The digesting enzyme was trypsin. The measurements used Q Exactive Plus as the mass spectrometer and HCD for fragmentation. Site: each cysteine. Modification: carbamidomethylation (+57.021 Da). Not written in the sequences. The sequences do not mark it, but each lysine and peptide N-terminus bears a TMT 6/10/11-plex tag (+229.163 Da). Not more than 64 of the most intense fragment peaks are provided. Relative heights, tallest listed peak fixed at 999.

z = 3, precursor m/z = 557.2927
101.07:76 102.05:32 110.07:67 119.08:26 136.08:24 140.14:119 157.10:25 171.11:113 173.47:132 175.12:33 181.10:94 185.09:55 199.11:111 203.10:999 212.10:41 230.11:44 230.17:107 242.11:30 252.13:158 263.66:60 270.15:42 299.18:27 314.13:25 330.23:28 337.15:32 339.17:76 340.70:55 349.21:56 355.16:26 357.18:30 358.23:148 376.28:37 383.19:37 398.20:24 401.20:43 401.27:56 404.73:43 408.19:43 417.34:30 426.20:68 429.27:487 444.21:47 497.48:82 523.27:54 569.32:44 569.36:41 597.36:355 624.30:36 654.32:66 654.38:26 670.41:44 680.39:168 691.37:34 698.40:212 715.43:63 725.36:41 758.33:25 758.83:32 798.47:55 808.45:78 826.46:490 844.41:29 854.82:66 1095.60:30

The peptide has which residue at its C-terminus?
Residue: serine (S).

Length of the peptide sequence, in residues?
Its length is 15 residues.

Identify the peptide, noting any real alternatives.
- QAPATQPTASSPTPS - 0.99

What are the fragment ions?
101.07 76 imm Q
102.05 32 none
110.07 67 none
119.08 26 none
136.08 24 none
140.14 119 none
157.10 25 none
171.11 113 internal-PT-CO
173.47 132 none
175.12 33 none
181.10 94 internal-PT-H2O
185.09 55 y2-H2O
199.11 111 internal-PT
203.10 999 y2
212.10 41 internal-TQ-H2O
230.11 44 internal-TQ
230.17 107 cleaved tag
242.11 30 none
252.13 158 internal-PAT-H2O
263.66 60 none
270.15 42 internal-PAT
299.18 27 none
314.13 25 none
330.23 28 a1
337.15 32 none
339.17 76 none
340.70 55 none
349.21 56 none
355.16 26 none
357.18 30 internal-PTAS
358.23 148 b1
376.28 37 none
383.19 37 y4-H2O
398.20 24 internal-PATQ
401.20 43 y4
401.27 56 a2
404.73 43 none
408.19 43 none
417.34 30 none
426.20 68 none
429.27 487 b2
444.21 47 internal-PTASS
497.48 82 none
523.27 54 none
569.32 44 none
569.36 41 a4
597.36 355 b4
624.30 36 none
654.32 66 none
654.38 26 none
670.41 44 a5
680.39 168 b5-H2O
691.37 34 none
698.40 212 b5
715.43 63 none
725.36 41 none
758.33 25 none
758.83 32 none
798.47 55 a6
808.45 78 b6-H2O
826.46 490 b6
844.41 29 y9
854.82 66 none
1095.60 30 b9

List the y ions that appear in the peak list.
y2, y4 and y9.